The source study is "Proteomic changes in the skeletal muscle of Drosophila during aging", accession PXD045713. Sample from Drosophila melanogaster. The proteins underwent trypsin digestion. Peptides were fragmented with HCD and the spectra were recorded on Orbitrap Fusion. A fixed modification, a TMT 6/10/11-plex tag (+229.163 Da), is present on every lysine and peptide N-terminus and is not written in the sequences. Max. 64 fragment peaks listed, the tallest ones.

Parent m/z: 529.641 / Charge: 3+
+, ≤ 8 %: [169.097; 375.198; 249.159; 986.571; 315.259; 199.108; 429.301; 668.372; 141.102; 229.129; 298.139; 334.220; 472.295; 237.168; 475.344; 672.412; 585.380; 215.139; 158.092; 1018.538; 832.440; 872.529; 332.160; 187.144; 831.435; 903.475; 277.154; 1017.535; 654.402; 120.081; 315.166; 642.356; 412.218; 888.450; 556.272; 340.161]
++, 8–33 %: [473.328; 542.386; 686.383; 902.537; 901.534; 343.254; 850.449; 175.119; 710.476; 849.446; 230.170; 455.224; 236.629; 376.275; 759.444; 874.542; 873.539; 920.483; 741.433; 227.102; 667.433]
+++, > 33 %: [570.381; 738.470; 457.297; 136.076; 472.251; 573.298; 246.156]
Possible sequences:
1. LNLPAYLTPEAR 99%
PTMs: only the fixed ones; Elemental formula: C70[13C]4H120N17[15N]O20; Calculated monoisotopic mass: 1585.9031 Da; Explained intensity: 87%; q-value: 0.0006; Species: Drosophila melanogaster; Neutral mass: 1585.901 Da
Assignments: imm(Y) = 136.076 | int. PA-28 = 141.102 | y1-17 = 158.092 | int. PA = 169.097 | y1 = 175.119 | int. LT-28 = 187.144 | int. TP = 199.108 | int. LT = 215.139 | int. PE = 227.102 | y2-17 = 229.129 | tag ion = 230.170 | y4(2+) = 236.629 | y2 = 246.156 | int. YL-28 = 249.159 | int. YL = 277.154 | int. PEA = 298.139 | a1 = 315.259 | int. PAY = 332.160 | b1 = 343.254 | y3 = 375.198 | a2 = 429.301 | y4-17 = 455.224 | b2 = 457.297 | y4 = 472.251 | a3 = 542.386 | y5-17 = 556.272 | b3 = 570.381 | y5 = 573.298 | b4 = 667.433 | y6-18 = 668.372 | y6 = 686.383 | a5 = 710.476 | b5 = 738.470 | y7-18 = 831.435 | y7 = 849.446 | y7 13C = 850.449 | a6 = 873.539 | a6 13C = 874.542 | b6 = 901.534 | b6 13C = 902.537 | y8 = 920.483 | y9 = 1017.535